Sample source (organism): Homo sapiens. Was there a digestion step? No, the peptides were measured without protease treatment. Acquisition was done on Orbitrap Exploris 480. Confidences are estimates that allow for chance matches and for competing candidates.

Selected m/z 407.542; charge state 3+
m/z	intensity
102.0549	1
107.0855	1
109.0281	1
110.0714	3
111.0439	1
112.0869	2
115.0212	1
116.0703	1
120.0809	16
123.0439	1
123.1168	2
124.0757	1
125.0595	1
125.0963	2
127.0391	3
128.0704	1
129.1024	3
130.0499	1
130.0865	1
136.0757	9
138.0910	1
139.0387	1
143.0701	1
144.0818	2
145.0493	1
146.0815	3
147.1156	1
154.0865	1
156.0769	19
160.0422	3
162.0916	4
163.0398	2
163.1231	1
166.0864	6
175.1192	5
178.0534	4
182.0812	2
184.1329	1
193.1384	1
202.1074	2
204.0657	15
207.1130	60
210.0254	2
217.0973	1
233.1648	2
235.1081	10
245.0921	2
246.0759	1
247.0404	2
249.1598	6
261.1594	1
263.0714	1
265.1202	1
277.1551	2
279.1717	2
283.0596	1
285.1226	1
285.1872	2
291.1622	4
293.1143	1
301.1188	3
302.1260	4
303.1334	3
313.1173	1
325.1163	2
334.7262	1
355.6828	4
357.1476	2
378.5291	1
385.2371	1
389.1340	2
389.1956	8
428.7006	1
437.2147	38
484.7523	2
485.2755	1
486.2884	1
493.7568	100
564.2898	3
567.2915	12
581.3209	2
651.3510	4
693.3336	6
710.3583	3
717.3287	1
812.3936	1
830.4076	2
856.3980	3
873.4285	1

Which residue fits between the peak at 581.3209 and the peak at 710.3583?
Gap of 129.0374 observed, consistent with residue mass 129.0426 for glutamate (E).

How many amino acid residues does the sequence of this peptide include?
Number of residues: 9.

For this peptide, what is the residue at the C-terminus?
R (arginine).

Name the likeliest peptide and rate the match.
SFLYEYSRR (confidence 0.99)

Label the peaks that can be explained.
y1 +R: 175.1192
y4 +YSR: 581.3209
y4 2+: 291.1622
y5 +E: 710.3583
y5 2+: 355.6828
y6 +Y: 873.4285
y6 2+: 437.2147
y7 2+ +L: 493.7568
y8 2+ +F: 567.2915
y8 3+: 378.5291
b2 +SF: 235.1081
y4-NH3: 564.2898
y5-NH3: 693.3336
y6-NH3: 856.3980
y6-NH3 2+: 428.7006
y7-H2O 2+: 484.7523
b2-H2O: 217.0973
a2: 207.1130
int FL-CO: 233.1648
int LY-CO: 249.1598
int FL: 261.1594
int YE-CO: 265.1202
int LY: 277.1551
int YE: 293.1143
E immonium: 102.0549
R-NH3 immonium: 112.0869
F immonium: 120.0809
Y immonium: 136.0757